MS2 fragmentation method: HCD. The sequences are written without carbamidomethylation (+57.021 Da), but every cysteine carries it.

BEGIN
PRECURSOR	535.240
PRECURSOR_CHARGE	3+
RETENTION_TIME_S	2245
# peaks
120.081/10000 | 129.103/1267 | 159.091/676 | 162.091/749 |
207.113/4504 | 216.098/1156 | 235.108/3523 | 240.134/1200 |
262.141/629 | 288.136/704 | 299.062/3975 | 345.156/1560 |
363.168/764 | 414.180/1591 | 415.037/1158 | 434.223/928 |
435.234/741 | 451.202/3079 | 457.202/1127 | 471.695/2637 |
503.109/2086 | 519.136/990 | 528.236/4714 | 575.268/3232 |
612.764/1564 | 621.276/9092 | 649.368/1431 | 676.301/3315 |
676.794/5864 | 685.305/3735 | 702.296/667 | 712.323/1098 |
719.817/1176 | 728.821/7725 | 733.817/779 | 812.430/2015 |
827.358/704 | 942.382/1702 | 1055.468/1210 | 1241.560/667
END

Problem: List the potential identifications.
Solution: FSQWLDDHPSEKD - very high

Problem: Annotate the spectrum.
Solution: 262.141 y2, 575.268 y5, 288.136 y5++, 712.323 y6, 827.358 y7, 414.180 y7++, 942.382 y8, 471.695 y8++, 1055.468 y9, 528.236 y9++, 621.276 y10++, 685.305 y11++, 457.202 y11+++, 728.821 y12++, 235.108 b2, 363.168 b3, 612.764 y10-NH3++, 676.301 y11-H2O++, 676.794 y11-NH3++, 719.817 y12-H2O++, 345.156 b3-H2O, 207.113 a2, 216.098 int. SQ, 120.081 immonium F, 159.091 immonium W